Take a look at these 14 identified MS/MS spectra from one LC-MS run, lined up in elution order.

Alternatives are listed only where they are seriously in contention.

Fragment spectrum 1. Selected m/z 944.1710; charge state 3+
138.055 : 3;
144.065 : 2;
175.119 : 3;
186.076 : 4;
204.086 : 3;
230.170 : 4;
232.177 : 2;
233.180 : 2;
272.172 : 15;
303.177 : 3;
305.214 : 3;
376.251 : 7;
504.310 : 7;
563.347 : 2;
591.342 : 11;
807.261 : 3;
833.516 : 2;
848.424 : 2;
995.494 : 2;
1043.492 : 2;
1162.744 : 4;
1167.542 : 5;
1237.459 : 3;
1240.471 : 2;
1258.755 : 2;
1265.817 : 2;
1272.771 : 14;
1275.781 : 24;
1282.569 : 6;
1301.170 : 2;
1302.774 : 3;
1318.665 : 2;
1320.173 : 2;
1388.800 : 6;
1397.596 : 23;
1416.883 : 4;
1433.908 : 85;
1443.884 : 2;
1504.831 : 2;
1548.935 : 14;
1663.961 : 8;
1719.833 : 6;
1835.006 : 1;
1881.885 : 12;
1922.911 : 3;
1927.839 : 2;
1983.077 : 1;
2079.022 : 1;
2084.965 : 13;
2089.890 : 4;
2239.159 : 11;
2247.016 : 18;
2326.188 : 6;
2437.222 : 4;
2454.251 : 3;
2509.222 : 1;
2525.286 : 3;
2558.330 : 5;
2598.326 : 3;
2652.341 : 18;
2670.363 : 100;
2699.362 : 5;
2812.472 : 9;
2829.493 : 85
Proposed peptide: (tmtpro)-AQSPC(cam)FGDDDPAK(tmtpro)K(tmtpro)EPR (high, 99%)
Explained intensity: 35%
Bonds covered: 12 of 16
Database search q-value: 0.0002
From protein: Secernin-1 (Scrn1, Q6AY84)
Marked peaks:
1433.908	y7
1397.596	b10
272.172	y2
1548.935	y8
591.342	b3
1663.961	y9
504.310	b2
376.251	b1
1282.569	b9
1167.542	b8
2437.222	y16-18
1416.883	y7-17
1162.744	internal PAK(tmtpro)K(tmtpro)E
305.214	intact tag
175.119	y1
833.516	y4
995.494	b6
1265.817	y5
1320.173	b16-17(2+)
563.347	a3
848.424	b5
1983.077	y12

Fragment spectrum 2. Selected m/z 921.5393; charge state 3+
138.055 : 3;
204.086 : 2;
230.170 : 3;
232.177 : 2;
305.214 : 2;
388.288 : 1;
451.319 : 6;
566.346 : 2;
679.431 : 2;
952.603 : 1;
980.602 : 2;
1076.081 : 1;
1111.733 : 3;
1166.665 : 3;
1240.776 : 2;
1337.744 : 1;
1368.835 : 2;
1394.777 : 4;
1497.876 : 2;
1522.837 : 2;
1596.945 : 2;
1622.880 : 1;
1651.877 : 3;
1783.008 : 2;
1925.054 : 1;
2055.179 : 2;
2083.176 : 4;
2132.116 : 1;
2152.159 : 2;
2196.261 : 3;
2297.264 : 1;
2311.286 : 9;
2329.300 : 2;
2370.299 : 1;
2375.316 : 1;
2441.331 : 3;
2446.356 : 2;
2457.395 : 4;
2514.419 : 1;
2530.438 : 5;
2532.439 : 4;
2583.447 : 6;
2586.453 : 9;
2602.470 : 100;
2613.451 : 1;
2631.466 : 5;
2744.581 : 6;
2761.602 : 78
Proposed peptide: (tmtpro)-NEK(tmtpro)GEVEQEK(tmtpro)LDK(tmtpro) (fairly high, 90%)
Explained intensity: 13%
Bonds covered: 9 of 12
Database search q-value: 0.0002
Marked peaks:
451.319	y1
1394.777	b7
1166.665	b5
1651.877	b9
1111.733	y4
305.214	intact tag
566.346	y2
1497.876	y7
1368.835	y6
679.431	y3
1522.837	b8
1596.945	y8
980.602	b3
1240.776	y5
1783.008	y10
952.603	a3

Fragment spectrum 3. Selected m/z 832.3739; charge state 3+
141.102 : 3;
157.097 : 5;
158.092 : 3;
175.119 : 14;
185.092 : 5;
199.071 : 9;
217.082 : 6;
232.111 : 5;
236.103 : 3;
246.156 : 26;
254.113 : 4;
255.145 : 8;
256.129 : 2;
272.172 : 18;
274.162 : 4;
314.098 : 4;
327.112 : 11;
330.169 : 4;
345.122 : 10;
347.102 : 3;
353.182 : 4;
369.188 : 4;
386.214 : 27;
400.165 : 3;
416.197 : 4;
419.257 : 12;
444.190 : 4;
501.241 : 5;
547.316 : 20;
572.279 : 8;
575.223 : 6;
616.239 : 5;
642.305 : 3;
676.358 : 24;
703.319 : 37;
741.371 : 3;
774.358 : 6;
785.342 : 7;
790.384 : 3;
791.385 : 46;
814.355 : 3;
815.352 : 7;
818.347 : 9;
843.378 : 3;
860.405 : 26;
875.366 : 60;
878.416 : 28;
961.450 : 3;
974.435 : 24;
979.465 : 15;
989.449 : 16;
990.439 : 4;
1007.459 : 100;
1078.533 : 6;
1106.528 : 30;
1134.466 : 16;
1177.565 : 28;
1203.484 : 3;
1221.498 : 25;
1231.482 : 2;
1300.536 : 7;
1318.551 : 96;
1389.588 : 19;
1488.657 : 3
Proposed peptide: (tmtpro)-NQEDSEVAPSC(cam)VGDMADNPR (high, 99%)
Explained intensity: 88%
Bonds covered: 19 of 19
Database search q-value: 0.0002
Marked peaks:
1007.459	b6
1318.551	y12
875.366	y8
791.385	b4
703.319	y6
1106.528	b7
1177.565	b8
878.416	b5
386.214	y3
860.405	b5-18
1221.498	y11
974.435	y9
676.358	b3
547.316	b2
1389.588	y13
272.172	y2
1134.466	y10
989.449	b6-18
979.465	a6
175.119	y1
419.257	b1
327.112	internal PSC(cam)-18
345.122	internal PSC(cam)
199.071	internal SE-18
818.347	y7
255.145	y2-17
572.279	y5
1300.536	y12-18
217.082	internal SE
1078.533	a7
774.358	b4-17
157.097	internal VG
185.092	internal PS
616.239	internal PSC(cam)VGD
501.241	y4
369.188	y3-17
444.190	internal PSC(cam)V
990.439	b6-17
158.092	y1-17
1203.484	y11-18
1488.657	y14
256.129	internal APS

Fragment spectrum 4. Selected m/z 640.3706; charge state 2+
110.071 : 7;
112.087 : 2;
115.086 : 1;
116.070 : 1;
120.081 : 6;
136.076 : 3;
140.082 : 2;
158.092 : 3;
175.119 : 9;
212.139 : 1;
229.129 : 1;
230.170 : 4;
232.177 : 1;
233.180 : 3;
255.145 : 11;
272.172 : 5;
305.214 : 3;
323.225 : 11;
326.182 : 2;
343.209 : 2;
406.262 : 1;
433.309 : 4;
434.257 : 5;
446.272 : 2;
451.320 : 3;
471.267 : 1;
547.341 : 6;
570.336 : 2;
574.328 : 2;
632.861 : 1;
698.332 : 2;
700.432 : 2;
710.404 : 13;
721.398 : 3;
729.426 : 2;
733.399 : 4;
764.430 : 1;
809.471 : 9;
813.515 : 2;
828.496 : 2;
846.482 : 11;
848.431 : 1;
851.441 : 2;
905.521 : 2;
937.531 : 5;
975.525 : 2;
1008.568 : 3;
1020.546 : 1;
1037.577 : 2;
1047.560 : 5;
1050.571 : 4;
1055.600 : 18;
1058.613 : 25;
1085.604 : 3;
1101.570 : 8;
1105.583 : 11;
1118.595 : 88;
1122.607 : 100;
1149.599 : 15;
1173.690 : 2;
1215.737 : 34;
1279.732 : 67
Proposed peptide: (tmtpro)-EIYVQAPR (high, 99%)
Explained intensity: 30%
Bonds covered: 7 of 7
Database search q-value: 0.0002
Marked peaks:
1279.732	parent
710.404	b3
255.145	y2-17
846.482	y7
175.119	y1
809.471	b4
547.341	b2
937.531	b5
272.172	y2
434.257	b1
733.399	y6
305.214	intact tag
136.076	imm Y
1008.568	b6
158.092	y1-17
326.182	y3-17
343.209	y3
570.336	y5
112.087	imm R-17
471.267	y4
406.262	a1

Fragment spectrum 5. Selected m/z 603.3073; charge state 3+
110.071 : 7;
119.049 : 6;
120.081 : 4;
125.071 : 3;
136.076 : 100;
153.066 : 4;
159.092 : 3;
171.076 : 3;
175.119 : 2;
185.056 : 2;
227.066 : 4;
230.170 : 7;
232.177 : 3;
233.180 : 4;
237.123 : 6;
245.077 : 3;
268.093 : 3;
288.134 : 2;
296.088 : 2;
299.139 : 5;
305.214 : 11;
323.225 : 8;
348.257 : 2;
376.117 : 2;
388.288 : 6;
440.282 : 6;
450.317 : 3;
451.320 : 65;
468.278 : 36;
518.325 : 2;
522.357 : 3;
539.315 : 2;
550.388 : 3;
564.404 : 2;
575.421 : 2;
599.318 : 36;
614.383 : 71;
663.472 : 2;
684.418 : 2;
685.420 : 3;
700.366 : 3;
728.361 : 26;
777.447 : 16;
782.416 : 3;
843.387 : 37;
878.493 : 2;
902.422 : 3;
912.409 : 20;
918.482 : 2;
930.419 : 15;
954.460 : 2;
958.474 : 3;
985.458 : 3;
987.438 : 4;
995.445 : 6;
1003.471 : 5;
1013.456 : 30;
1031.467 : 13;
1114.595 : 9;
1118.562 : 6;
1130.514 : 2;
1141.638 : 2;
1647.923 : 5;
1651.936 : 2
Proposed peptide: (tmtpro)-YMEDSTYYK(tmtpro) (high, 99%)
Explained intensity: 76%
Bonds covered: 8 of 8
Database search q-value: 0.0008
From protein: Focal adhesion kinase 1 (Ptk2, O35346)
Marked peaks:
136.076	imm Y
614.383	y2
451.320	y1
843.387	b4
599.318	b2
468.278	b1
1013.456	b6-18
728.361	b3
912.409	b5-18
777.447	y3
930.419	b5
1031.467	b6
305.214	intact tag
440.282	a1
1003.471	a6
227.066	internal ED-18
700.366	a3
902.422	a5
245.077	internal ED
878.493	y4
376.117	internal MED

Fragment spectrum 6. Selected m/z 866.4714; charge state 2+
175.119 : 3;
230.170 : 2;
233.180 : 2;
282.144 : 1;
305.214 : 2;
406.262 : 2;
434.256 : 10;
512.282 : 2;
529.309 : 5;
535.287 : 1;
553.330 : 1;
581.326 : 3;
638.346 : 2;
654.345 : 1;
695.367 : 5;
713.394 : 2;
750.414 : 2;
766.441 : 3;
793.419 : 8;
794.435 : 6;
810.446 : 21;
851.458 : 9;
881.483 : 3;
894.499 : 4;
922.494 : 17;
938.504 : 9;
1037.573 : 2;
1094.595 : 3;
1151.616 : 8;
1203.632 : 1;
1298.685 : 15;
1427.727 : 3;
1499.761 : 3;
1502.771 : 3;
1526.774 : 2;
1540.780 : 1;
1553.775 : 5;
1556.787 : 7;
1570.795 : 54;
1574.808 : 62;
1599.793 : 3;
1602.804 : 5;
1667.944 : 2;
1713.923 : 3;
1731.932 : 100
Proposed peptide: (tmtpro)-EFGGVGAPPSPGVTR (high, 99%)
Explained intensity: 61%
Bonds covered: 10 of 14
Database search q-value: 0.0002
From protein: Synaptojanin-1 (Synj1, Q62910)
Marked peaks:
1731.932	parent
810.446	y8
922.494	b7
1298.685	y14
434.256	b1
851.458	b6
938.504	y10
1151.616	y13
793.419	y8-17
794.435	b5
529.309	y5
695.367	b4
894.499	a7
175.119	y1
1094.595	y12
766.441	a5
581.326	b2
881.483	y9
713.394	y7
512.282	y5-17
1037.573	y11
638.346	b3
406.262	a1
305.214	intact tag
1203.632	b10
282.144	internal PPS
553.330	a2
535.287	internal PPSPGV

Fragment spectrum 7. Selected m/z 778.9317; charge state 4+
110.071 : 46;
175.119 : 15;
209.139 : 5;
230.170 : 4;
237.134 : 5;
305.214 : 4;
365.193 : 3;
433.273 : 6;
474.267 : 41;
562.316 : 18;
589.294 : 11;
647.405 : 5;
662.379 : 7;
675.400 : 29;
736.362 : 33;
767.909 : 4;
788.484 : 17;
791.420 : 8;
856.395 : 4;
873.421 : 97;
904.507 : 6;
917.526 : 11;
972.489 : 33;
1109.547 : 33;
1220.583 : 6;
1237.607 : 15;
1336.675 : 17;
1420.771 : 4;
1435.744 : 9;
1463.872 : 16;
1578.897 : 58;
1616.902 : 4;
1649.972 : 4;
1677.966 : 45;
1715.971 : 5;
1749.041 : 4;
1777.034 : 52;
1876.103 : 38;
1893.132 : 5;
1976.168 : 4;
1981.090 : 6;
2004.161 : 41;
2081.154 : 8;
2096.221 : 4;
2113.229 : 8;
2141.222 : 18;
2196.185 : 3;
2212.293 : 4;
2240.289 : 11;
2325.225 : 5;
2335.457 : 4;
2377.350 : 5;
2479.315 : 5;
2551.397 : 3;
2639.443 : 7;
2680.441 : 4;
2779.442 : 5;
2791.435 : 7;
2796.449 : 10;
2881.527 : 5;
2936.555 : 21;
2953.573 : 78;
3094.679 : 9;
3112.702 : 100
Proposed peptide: (tmtpro)-QEILENK(tmtpro)DVVVQHVHFDGLER (high, 99%)
Explained intensity: 83%
Bonds covered: 17 of 20
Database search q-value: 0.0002
From protein: Sorting and assembly machinery component 50 homolog (Samm50, Q6AXV4)
Marked peaks:
3112.702	parent
873.421	y7
1578.897	b8
1777.034	b10
110.071	imm H
1677.966	b9
474.267	y4
2004.161	b12
1876.103	b11
972.489	y8
1109.547	y9
736.362	y6
675.400	b3
562.316	b2
2141.222	b13
1336.675	y11
788.484	b4
1463.872	b7
175.119	y1
1237.607	y10
2240.289	b14
589.294	y5
917.526	b5
1435.744	y12
791.420	internal ENK(tmtpro)D
2113.229	a13
2639.443	b17
662.379	internal NK(tmtpro)D
433.273	b1
1220.583	y10-17
237.134	internal HV
2377.350	b15
647.405	a3
2325.225	y17
209.139	internal HV-28
2680.441	y20
1976.168	a12
1749.041	a10
1649.972	a9
305.214	intact tag
767.909	y13(2+)
856.395	y7-17
2212.293	a14
2196.185	y16
365.193	internal VQH
2551.397	y19

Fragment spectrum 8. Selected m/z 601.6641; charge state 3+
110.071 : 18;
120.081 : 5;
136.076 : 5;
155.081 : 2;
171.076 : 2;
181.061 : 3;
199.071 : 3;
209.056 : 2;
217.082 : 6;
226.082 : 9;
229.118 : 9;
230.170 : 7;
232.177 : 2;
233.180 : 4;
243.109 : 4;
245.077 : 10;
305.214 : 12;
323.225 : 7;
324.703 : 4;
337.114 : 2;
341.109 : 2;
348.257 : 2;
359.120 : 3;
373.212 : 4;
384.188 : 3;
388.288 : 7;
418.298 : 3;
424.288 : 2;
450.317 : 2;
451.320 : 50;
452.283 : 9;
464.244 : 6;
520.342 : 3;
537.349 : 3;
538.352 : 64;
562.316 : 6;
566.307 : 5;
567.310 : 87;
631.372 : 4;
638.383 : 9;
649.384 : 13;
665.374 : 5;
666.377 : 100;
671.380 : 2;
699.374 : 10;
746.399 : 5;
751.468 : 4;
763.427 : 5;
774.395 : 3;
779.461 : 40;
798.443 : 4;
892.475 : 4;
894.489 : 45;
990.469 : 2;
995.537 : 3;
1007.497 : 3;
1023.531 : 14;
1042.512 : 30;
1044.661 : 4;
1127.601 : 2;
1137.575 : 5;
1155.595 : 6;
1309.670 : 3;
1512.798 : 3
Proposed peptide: (tmtpro)-FDVLDENQSK(tmtpro) (high, 99%)
Explained intensity: 73%
Bonds covered: 9 of 9
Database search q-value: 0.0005
Marked peaks:
666.377	b3
567.310	b2
538.352	y2
451.320	y1
894.489	b5
779.461	b4
1023.531	b6
649.384	y3-17
305.214	intact tag
245.077	internal DE
452.283	b1
638.383	a3
229.118	internal LD
217.082	internal DE-28
120.081	imm F
763.427	y4-17
1137.575	b7
751.468	a4
892.475	y5-17
324.703	y3-18(2+)
243.109	internal NQ
520.342	y2-18
1007.497	y6-17
995.537	a6
359.120	internal DEN
424.288	a1
341.109	internal DEN-18

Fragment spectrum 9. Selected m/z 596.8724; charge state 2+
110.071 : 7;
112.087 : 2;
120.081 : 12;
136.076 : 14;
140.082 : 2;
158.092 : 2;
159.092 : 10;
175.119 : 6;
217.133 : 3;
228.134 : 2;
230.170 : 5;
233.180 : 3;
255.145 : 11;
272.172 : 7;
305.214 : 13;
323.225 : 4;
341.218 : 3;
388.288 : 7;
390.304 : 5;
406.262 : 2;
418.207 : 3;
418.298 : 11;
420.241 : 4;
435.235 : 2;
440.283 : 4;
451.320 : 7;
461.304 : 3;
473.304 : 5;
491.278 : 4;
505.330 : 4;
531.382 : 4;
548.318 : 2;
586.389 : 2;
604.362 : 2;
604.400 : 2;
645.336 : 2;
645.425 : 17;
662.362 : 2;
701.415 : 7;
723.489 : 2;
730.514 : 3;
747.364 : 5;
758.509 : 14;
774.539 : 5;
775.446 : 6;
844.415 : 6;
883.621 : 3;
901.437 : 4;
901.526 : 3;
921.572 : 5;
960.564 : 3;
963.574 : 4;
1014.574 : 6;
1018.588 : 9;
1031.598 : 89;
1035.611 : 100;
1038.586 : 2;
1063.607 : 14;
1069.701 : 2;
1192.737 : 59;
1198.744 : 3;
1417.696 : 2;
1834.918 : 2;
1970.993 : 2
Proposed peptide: (tmtpro)-ILNLYPR (high, 99%)
Explained intensity: 34%
Bonds covered: 6 of 6
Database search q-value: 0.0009
From protein: Dihydropyrimidinase-related protein 5 (Dpysl5, Q9JHU0)
Marked peaks:
1192.737	parent
645.425	b3
758.509	b4
136.076	imm Y
305.214	intact tag
255.145	y2-17
418.298	b1
272.172	y2
775.446	y6
175.119	y1
921.572	b5
390.304	a1
531.382	b2
730.514	a4
341.218	internal LNL
418.207	y3-17
662.362	y5
435.235	y3
645.336	y5-17
158.092	y1-17
548.318	y4
112.087	imm R-17

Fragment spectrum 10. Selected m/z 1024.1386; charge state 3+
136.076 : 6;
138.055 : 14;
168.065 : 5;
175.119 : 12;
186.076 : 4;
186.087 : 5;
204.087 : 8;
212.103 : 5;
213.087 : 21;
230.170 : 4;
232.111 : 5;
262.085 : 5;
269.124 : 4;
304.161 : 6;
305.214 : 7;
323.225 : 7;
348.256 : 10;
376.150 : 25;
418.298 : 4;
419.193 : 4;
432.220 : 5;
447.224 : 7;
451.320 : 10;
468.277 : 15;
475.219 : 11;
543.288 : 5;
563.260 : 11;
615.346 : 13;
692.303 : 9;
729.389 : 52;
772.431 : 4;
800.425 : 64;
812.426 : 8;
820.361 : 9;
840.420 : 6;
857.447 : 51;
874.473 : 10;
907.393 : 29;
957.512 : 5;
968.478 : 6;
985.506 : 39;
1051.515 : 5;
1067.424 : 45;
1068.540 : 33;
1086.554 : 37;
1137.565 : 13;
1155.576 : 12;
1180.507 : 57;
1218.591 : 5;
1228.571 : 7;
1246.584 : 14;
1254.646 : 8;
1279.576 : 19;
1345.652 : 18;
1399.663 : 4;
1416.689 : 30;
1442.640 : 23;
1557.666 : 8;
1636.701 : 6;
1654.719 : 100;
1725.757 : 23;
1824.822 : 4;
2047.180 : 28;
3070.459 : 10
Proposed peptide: (tmtpro)-YFNAGQTC(cam)VAPDYVLC(cam)SQEMQER (high, 99%)
Explained intensity: 82%
Bonds covered: 22 of 22
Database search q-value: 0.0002
Marked peaks:
1654.719	y13
800.425	b4
1180.507	y9
729.389	b3
857.447	b5
1067.424	y8
985.506	b6
1086.554	b7
1068.540	b7-18
1416.689	b10
907.393	y7
376.150	internal PDY
1725.757	y14
1442.640	y11
213.087	internal PD
1279.576	y10
1345.652	b9
468.277	b1
1246.584	b8
615.346	b2
175.119	y1
475.219	internal PDYV
563.260	y4
692.303	y5
820.361	y6
1557.666	y12
305.214	intact tag
1228.571	b8-18
1636.701	y13-18
840.420	b5-17
136.076	imm Y
968.478	b6-17
304.161	y2
186.087	internal NA
957.512	a6
432.220	y3
1218.591	a8
262.085	internal TC(cam)
772.431	a4
1824.822	y15
1399.663	b10-17

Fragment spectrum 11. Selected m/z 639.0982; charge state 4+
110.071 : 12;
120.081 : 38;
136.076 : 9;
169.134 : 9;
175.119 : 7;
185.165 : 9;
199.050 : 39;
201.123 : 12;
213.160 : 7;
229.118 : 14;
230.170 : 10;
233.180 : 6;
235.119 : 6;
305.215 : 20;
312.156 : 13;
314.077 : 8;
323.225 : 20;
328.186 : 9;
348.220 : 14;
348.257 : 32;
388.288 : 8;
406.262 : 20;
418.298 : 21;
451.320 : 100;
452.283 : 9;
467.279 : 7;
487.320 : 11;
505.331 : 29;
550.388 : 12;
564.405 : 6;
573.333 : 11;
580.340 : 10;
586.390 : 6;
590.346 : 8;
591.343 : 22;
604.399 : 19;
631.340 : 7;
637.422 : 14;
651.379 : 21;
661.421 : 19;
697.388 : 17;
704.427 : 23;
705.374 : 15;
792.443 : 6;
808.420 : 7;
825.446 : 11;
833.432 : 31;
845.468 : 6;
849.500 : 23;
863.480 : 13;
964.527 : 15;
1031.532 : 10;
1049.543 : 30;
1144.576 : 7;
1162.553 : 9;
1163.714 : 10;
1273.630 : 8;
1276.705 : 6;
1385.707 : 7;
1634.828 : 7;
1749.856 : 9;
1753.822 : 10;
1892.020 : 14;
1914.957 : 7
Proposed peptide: (tmtpro)-TPSDQPVDIGTSLIQDMK(tmtpro) (fairly high, 90%)
Explained intensity: 27%
Bonds covered: 8 of 17
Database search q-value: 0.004
From protein: Leucine zipper like post translational regulator 1 (Lztr1, A0ABZ3NNP9)
Marked peaks:
451.320	y1
833.432	b5
406.262	b1
305.215	intact tag
697.388	y3
705.374	b4
312.156	internal PVD
825.446	y4
328.186	internal VDI
590.346	b3
1144.576	b8
808.420	y4-17

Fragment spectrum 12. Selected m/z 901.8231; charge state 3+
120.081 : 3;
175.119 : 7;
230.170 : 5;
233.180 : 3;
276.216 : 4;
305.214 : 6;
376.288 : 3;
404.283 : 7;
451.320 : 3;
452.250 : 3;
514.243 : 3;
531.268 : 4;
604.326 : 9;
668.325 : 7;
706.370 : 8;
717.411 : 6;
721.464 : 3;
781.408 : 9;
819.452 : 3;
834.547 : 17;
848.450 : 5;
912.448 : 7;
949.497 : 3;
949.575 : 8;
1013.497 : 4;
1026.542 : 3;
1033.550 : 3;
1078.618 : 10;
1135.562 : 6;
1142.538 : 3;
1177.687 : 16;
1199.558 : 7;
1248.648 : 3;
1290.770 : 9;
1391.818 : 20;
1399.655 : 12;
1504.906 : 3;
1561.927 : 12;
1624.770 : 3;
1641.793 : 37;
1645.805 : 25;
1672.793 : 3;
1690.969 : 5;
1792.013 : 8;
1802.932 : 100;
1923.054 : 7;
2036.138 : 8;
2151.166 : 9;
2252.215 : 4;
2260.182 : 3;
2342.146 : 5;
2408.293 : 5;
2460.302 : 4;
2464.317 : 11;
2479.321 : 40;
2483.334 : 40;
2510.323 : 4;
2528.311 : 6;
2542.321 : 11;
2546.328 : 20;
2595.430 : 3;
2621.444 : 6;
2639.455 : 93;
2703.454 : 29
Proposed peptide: (tmtpro)-M(ox)TDIMTEGITIVEDINK(tmtpro)R (high, 99%)
Explained intensity: 34%
Bonds covered: 16 of 17
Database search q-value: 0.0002
From protein: Syntaxin-binding protein 1 (Stxbp1, P61765)
Marked peaks:
2703.454	parent
1391.818	y9
834.547	y4
1177.687	y7
1561.927	y11
1078.618	y6
1290.770	y8
604.326	b3-64
2151.166	y16
781.408	b4
1792.013	y13
949.575	y5
2036.138	y15
668.325	b3
1923.054	y14
1199.558	b8
175.119	y1
912.448	b5
717.411	b4-64
305.214	intact tag
1135.562	b8-64
848.450	b5-64
1690.969	y12
2252.215	y17
1013.497	b6
1504.906	y10
1248.648	b9-64
721.464	y3
949.497	b6-64
452.250	b1
1142.538	b7

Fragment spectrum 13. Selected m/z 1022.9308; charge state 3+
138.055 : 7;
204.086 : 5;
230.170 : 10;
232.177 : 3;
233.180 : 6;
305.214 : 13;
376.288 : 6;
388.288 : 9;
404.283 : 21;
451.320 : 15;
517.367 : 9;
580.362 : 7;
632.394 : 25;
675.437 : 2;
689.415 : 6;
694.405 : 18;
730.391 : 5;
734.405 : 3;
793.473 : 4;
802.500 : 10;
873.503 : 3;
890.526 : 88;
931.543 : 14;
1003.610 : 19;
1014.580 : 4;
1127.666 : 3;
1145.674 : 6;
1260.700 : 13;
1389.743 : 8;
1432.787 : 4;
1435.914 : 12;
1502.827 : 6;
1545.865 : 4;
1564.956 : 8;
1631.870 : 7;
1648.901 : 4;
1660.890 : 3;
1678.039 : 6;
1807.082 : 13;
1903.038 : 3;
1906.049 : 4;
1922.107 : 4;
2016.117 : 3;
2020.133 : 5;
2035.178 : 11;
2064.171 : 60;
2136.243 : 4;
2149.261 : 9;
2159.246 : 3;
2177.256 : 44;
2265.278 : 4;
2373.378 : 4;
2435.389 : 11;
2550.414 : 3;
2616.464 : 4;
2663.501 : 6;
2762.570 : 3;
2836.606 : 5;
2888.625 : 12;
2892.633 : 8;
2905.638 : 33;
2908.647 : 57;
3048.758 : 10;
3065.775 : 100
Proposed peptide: (tmtpro)-VIDGLETLDELEK(tmtpro)LPVNEK(tmtpro) (high, 99%)
Explained intensity: 63%
Bonds covered: 18 of 18
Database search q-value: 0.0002
From protein: Peptidyl-prolyl cis-trans isomerase-like 3 (Ppil3, Q812D3)
Marked peaks:
890.526	y5
2064.171	b13
2177.256	b14
632.394	b3
404.283	b1
1003.610	y6
694.405	y3
451.320	y1
931.543	b6
1260.700	b9
305.214	intact tag
1807.082	y10
1435.914	y7
2035.178	y12
2435.389	y16
802.500	b5
517.367	b2
2149.261	a14
1389.743	b10
1564.956	y8
1631.870	b12
580.362	y2
376.288	a1
2663.501	y18
1145.674	b8
689.415	b4
1678.039	y9
1502.827	b11
1922.107	y11
793.473	y4
1014.580	b7-18
2373.378	b16
2265.278	y14
2616.464	b18
2136.243	y13
1127.666	b8-18
2159.246	b14-18
873.503	y5-17
2550.414	y17
675.437	internal LEK(tmtpro)

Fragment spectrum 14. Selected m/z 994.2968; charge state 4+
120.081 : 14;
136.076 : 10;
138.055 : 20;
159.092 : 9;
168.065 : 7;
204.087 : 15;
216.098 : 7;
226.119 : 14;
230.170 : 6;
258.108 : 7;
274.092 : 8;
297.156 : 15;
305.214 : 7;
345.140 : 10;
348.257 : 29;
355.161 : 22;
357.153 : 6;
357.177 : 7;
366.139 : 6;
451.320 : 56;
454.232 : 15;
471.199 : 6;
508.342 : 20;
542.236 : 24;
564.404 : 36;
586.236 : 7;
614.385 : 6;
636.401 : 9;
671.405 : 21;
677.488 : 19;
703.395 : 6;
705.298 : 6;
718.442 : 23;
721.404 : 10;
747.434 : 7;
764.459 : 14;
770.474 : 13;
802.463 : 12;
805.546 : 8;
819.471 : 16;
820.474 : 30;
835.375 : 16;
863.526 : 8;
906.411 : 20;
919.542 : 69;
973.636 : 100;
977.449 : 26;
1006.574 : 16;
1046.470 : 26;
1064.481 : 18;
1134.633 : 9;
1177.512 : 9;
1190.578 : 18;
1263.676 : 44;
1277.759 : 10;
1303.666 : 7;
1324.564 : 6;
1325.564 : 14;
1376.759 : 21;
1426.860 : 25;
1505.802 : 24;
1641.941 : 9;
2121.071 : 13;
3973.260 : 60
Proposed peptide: (tmtpro)-DLSTVVSQELEC(cam)VDQIVISQPQEVPAQLLK(tmtpro) (high, 99%)
Explained intensity: 53%
Bonds covered: 16 of 29
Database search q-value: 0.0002
From protein: Microtubule-actin crosslinking factor 1 (Macf1, M9MMM9)
Marked peaks:
973.636	y6
919.542	b6
451.320	y1
1263.676	b9
564.404	y2
820.474	b5
1426.860	y10
1505.802	b11
355.161	internal PQE
1376.759	b10
677.488	y3
1006.574	b7
297.156	internal PAQ
454.232	internal PQEV
226.119	internal QP
2121.071	b16
802.463	b5-18
721.404	b4
345.140	internal SQE
1134.633	b8
1641.941	y12
805.546	y4
305.214	intact tag
258.108	internal QE
216.098	internal SQ
357.177	internal DQI
703.395	b4-18

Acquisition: The specimen is from Rattus norvegicus. Sample details: material: hippocampus; time: aged (70 weeks old at start); tmt mix: ethanol gavage and water gavage rats; fraction: 23. Proteins were cut into peptides with trypsin. What were the spectra measured on? Q Exactive HF.